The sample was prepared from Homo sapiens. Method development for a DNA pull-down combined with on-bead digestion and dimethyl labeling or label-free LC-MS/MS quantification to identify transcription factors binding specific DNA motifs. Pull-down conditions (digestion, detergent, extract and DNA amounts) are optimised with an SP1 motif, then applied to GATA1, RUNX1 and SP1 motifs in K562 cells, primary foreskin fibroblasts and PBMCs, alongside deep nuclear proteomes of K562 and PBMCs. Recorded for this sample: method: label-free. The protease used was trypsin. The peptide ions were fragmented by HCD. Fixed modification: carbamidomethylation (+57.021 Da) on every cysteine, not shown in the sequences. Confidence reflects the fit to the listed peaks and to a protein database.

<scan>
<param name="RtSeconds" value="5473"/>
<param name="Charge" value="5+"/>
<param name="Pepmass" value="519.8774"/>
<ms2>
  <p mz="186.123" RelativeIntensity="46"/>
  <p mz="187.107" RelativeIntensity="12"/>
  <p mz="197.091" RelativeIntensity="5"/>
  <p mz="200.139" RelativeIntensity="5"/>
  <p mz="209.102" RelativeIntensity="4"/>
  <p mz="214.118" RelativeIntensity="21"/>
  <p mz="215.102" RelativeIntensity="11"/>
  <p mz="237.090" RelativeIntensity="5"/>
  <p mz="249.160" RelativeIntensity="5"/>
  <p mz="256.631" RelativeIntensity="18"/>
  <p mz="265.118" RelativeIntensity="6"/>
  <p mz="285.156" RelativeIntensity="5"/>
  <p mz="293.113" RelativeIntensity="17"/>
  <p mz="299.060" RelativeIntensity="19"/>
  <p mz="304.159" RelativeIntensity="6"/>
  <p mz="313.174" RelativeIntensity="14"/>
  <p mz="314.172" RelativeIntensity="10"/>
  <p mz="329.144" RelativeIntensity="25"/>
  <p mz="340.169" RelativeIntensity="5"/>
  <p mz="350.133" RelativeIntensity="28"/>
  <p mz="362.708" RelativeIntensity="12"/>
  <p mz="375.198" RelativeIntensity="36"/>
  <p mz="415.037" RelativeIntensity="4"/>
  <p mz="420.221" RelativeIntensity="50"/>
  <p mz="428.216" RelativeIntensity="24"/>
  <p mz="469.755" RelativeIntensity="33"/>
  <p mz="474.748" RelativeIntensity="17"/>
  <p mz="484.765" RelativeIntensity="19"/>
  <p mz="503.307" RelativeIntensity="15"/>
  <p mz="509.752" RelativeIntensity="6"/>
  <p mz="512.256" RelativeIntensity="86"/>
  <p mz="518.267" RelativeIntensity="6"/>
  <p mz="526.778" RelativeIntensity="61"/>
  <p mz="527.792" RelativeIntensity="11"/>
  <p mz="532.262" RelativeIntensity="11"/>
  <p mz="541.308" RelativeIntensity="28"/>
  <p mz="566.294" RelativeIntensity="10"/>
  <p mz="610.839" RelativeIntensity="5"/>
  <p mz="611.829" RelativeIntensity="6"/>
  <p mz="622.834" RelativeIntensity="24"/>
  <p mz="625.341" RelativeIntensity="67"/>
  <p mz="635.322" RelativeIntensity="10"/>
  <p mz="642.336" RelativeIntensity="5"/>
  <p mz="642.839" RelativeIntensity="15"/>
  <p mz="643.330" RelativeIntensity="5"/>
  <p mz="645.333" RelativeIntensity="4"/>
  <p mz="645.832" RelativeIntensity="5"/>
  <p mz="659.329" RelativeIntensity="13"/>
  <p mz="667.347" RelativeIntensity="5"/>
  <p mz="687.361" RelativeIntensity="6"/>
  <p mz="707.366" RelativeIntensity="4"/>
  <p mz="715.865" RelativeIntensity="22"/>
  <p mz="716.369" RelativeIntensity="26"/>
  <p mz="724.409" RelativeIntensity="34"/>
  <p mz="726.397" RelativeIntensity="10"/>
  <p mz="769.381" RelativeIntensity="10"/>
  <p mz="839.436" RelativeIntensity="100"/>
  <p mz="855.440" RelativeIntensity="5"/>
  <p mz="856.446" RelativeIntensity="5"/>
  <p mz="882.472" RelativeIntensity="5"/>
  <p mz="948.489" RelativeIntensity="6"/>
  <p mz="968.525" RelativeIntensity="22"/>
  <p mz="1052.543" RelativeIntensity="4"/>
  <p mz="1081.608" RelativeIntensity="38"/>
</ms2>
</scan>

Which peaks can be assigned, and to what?
839.436: y7; 512.256: y4; 625.341: y5; 526.778: y9(2+); 420.221: y7(2+); 186.123: NV-28 internal; 1081.608: b9; 375.198: y3; 724.409: y6; 469.755: y8(2+); 541.308: b9(2+); 350.133: YEG internal; 716.369: b12(2+)+i; 329.144: NVD internal; 622.834: b10(2+); 428.216: b7(2+); 968.525: b8; 715.865: b12(2+); 214.118: NV internal; 484.765: b8(2+); 256.631: y4(2+); 293.113: YE internal; 313.174: y5(2+); 187.107: VD-28 internal; 362.708: y6(2+); 215.102: VD internal; 726.397: b6; 314.172: VDV internal; 518.267: y9-17(2+); 611.829: y11(2+); 265.118: YE-28 internal; 304.159: y2; 687.361: b11(2+); 667.347: y12-18(2+); 200.139: b2; 285.156: GIN internal; 855.440: b7; 707.366: b12-17(2+); 1052.543: y9; 209.102: HA internal

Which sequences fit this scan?
AKELFHELIYEGINVDVIHAER
Confidence: 99%
Next best: none